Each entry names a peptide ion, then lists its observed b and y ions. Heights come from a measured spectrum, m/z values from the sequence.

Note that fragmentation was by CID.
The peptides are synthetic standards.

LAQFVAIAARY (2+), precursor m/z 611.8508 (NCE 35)
182.081; 10 (y1)
313.187; 20 (b3)
338.182; 60 (y2)
409.219; 130 (y3)
460.255; 30 (b4)
480.257; 130 (y4)
519.790; 70 (y9(2+))
521.314; 999 (b10(2+))
555.309; 40 (y10(2+))
559.324; 110 (b5)
593.341; 190 (y5)
630.361; 70 (b6)
664.378; 150 (y6)
743.445; 100 (b7)
763.446; 60 (y7)
814.482; 120 (b8)
885.519; 60 (b9)
910.515; 50 (y8)
1041.620; 110 (b10)

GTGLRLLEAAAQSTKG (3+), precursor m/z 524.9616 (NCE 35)
204.134; 83 (y2)
305.182; 83 (y3)
356.229; 125 (b7(2+))
367.196; 83 (y8(2+))
392.214; 208 (y4)
420.751; 167 (b8(2+))
431.717; 83 (y9(2+))
456.269; 458 (b9(2+))
485.283; 125 (b5)
488.259; 458 (y10(2+))
491.788; 999 (b10(2+))
591.310; 916 (y6)
598.367; 42 (b6)
634.852; 167 (b13(2+))
662.347; 291 (y7)
685.375; 583 (b14(2+))
707.904; 167 (y14(2+))
711.451; 83 (b7)
733.384; 125 (y8)
749.423; 541 (b15(2+))
840.494; 83 (b8)
862.427; 83 (y9)
911.531; 83 (b9)
982.568; 42 (b10)

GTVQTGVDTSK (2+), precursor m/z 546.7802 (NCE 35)
234.145; 60 (y2)
258.145; 60 (b3)
275.148; 20 (y5(2+))
335.193; 160 (y3)
386.203; 150 (b4)
418.211; 160 (y8(2+))
450.219; 500 (y4)
467.746; 669 (y9(2+))
487.251; 290 (b5)
518.269; 20 (y10(2+))
549.288; 10 (y5)
606.309; 849 (y6)
643.341; 190 (b7)
707.357; 999 (y7)
758.368; 90 (b8)
835.416; 609 (y8)
859.416; 70 (b9)
934.484; 100 (y9)
946.448; 40 (b10)

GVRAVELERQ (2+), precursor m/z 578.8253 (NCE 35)
303.178; 203 (y2)
313.198; 102 (b3)
384.235; 34 (b4)
432.220; 68 (y3)
483.304; 102 (b5)
500.780; 51 (y8(2+))
505.791; 999 (b9(2+))
545.304; 356 (y4)
550.315; 51 (y9(2+))
612.346; 390 (b6)
674.347; 152 (y5)
725.430; 169 (b7)
773.415; 152 (y6)
844.452; 322 (y7)
854.473; 491 (b8)
1010.574; 119 (b9)

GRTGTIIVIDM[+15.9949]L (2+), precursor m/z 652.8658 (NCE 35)
279.137; 170 (y2)
394.164; 529 (y3)
399.745; 70 (b8(2+))
456.287; 40 (b9(2+))
473.247; 40 (b5)
507.248; 579 (y4)
513.801; 80 (b10(2+))
586.331; 300 (b6)
587.318; 440 (b11(2+))
606.317; 609 (y5)
624.355; 40 (y11(2+))
699.415; 699 (b7)
719.401; 190 (y6)
798.483; 999 (b8)
832.485; 30 (y7)
911.567; 999 (b9)
1026.594; 210 (b10)
1091.602; 30 (y10)
1173.630; 30 (b11)

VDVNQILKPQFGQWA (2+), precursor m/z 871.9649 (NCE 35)
276.134; 40 (y2)
461.214; 10 (y4)
556.273; 50 (b5)
568.327; 20 (b10(2+))
608.283; 50 (y5)
641.861; 20 (b11(2+))
669.357; 190 (b6)
670.372; 70 (b12(2+))
715.383; 20 (y12(2+))
734.401; 90 (b13(2+))
736.341; 10 (y6)
764.917; 220 (y13(2+))
782.441; 450 (b7)
827.441; 420 (b14(2+))
833.394; 999 (y7)
910.536; 330 (b8)
961.489; 490 (y8)
1074.573; 280 (y9)
1135.647; 100 (b10)
1187.657; 100 (y10)
1282.715; 110 (b11)
1315.716; 30 (y11)
1339.737; 50 (b12)
1467.795; 140 (b13)